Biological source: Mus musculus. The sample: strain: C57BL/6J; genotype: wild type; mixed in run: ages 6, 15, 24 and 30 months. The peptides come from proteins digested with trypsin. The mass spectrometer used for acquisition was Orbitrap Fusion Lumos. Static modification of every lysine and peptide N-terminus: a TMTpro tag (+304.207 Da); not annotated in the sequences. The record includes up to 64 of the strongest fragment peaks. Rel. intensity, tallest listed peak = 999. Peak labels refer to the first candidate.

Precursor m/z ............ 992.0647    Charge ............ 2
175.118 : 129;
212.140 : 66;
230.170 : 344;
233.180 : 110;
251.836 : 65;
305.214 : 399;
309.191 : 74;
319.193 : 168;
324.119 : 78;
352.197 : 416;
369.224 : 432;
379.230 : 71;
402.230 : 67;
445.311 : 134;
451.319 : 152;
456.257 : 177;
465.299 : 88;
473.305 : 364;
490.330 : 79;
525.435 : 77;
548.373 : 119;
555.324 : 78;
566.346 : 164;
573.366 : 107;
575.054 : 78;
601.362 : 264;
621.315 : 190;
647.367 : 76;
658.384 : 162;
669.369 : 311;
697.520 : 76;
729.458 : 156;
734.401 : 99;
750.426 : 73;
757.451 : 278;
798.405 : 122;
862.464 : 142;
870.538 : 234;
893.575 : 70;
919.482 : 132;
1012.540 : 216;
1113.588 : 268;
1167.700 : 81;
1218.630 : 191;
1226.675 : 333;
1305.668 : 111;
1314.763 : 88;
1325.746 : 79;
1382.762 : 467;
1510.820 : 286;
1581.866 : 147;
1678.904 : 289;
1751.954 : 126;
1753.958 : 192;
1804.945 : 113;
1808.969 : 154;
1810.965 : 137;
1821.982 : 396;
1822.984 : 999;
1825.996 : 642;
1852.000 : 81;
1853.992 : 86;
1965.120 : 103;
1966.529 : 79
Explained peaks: 1382.762 is y13, 369.224 is y3, 352.197 is y3-NH3, 305.214 is intact tag, 473.305 is b2, 1226.675 is y11, 669.369 is y6, 1510.820 is y14, 757.451 is b5, 1113.588 is y10, 601.362 is b3, 870.538 is b6, 1012.540 is y9, 456.257 is y4, 658.384 is b4, 729.458 is a5, 1581.866 is y15, 445.311 is a2, 175.118 is y1, 798.405 is y7, 573.366 is a3, 1314.763 is b10, 1167.700 is b9-H2O, 1325.746 is y12, 555.324 is y5
Best candidate: PAQGVITTLENVSPPR, 99%
PTMs: only the fixed ones | Formula: C81[13C]7H148N22[15N]2O27 | Theoretical neutral mass: 1982.1121 Da | Precursor error: +1.4 ppm | Matched intensity: 47% | Organism: Mus musculus | Precursor neutral mass: 1982.115 Da | Stretches of unproven order: T8-L9